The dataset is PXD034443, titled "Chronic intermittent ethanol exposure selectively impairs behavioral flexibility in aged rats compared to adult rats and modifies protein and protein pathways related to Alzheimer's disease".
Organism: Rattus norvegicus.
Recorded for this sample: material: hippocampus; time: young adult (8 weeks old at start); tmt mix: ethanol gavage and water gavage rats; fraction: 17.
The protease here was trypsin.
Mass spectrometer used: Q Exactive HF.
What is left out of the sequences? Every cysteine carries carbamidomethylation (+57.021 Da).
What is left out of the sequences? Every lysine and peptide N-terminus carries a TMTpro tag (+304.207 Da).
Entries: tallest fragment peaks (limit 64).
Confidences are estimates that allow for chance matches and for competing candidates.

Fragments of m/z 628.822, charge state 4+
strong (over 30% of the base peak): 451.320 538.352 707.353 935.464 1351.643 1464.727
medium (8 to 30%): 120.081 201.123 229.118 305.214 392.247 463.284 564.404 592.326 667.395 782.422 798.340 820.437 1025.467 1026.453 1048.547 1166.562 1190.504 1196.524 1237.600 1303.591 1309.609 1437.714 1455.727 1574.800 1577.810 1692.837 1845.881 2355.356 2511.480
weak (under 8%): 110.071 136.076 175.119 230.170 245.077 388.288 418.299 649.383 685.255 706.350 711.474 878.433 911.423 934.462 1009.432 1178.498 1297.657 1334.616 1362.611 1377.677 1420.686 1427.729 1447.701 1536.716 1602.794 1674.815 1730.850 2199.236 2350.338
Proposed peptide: unidentified